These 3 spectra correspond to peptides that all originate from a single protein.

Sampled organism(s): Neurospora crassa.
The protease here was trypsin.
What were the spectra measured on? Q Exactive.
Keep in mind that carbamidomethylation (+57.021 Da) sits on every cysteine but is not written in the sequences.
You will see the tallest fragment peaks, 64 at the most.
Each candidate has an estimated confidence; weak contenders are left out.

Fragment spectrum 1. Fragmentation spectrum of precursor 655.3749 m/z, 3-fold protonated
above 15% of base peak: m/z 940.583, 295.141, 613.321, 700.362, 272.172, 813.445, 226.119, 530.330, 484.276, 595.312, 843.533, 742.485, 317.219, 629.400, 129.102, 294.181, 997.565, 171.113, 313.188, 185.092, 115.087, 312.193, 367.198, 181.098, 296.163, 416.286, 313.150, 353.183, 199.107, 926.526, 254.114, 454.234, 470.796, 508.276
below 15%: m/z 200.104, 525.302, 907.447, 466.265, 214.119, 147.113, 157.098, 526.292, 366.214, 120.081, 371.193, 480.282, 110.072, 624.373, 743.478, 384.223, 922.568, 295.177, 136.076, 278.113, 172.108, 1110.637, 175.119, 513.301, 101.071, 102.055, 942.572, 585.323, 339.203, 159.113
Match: SPSVLEPQSVPTLVNVGLK, probability 99%
Marked peaks:
imm Q 101.071
imm E 102.055
y1-H2O 129.102
y1 147.113
a2 157.098
y3²⁺ 159.113
internal GL 171.113
internal PT-H2O 181.098
b2 185.092
internal PT 199.107
internal VN 214.119
internal PQ 226.119
b3-H2O 254.114
internal PTL-H2O 294.181
internal PQS-H2O 295.141
internal PTL 312.193
internal PQS 313.150
internal VNV 313.188
y3 317.219
b4-H2O 353.183
b4 371.193
internal NVGL 384.223
y4 416.286
b5-H2O 466.265
y9²⁺ 470.796
b5 484.276
y5-NH3 513.301
internal PTLVN 525.302
internal PSVLE 526.292
y5 530.330
a6 585.323
b6-H2O 595.312
b6 613.321
internal PTLVNV 624.373
y6 629.400
y7 742.485
y8 843.533
b9-H2O 907.447
y9-H2O 922.568
y9 940.583

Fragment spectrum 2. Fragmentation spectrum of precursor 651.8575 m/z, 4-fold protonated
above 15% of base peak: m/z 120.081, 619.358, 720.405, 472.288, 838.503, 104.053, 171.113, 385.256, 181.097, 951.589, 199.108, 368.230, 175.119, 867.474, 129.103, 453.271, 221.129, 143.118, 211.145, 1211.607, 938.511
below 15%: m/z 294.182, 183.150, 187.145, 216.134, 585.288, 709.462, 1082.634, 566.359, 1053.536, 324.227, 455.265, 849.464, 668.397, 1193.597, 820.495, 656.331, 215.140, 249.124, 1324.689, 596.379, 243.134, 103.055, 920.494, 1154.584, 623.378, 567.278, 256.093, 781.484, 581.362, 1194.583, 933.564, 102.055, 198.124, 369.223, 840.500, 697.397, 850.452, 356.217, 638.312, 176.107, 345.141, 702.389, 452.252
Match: GLSKPLLELMPTLGTDAFTFSPIR, probability 99%
Marked peaks:
imm E 102.055
imm M 104.053
imm F 120.081
a2 143.118
b2 171.113
y1 175.119
internal PT-H2O 181.097
internal PL-CO 183.150
internal TL-CO 187.145
internal SK-H2O 198.124
internal PT 199.108
internal PL 211.145
internal TL 215.140
internal SK 216.134
internal FT-CO 221.129
internal LE 243.134
internal FT 249.124
internal PLL 324.227
internal GTDA 345.141
internal LLE 356.217
b4-H2O 368.230
y3 385.256
internal PLLE 453.271
y4-NH3 455.265
y4 472.288
internal PLLEL 566.359
internal PTLGTD 585.288
b6 596.379
y5 619.358
internal PLLELM 697.397
y6-H2O 702.389
b7 709.462
y6 720.405
b8-H2O 820.495
b8 838.503
y7-H2O 849.464
y7-NH3 850.452
y7 867.474
y8-H2O 920.494
y8 938.511
b9 951.589
y9 1053.536
b10 1082.634
y10 1154.584
y11-H2O 1193.597
y11-NH3 1194.583
y11 1211.607
y12 1324.689

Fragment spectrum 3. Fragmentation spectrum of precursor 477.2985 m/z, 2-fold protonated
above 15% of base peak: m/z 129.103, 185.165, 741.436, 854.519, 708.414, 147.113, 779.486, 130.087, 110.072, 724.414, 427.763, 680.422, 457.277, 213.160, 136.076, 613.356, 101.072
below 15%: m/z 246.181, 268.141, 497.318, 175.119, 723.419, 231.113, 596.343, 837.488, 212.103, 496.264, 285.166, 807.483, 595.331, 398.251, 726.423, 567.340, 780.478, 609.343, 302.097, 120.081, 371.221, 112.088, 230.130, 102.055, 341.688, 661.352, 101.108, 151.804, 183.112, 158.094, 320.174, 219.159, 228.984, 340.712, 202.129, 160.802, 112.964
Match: VLQRPNVK, probability 99%
Marked peaks:
imm Q 101.072
imm K 101.108
imm R-NH3 112.088
y1-H2O 129.103
y1-NH3 130.087
y1 147.113
a2 185.165
internal PN 212.103
b2 213.160
y2 246.181
internal QR 285.166
y6²⁺ 371.221
internal LQR 398.251
y7²⁺ 427.763
y4 457.277
internal QRPN 496.264
b4 497.318
a6 680.422
b6 708.414
y6-NH3 724.414
y6 741.436
a7 779.486
b7 807.483
y7-NH3 837.488
y7 854.519

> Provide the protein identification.
Thiamine thiazole synthase (NCU06110, Q1K6I4).

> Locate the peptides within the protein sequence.
SPSVLEPQSVPTLVNVGLK (2-20), GLSKPLLELMPTLGTDAFTFSPIR (35-58), VLQRPNVK (170-177).

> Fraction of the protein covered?
Covered residues: 51/344 (15%).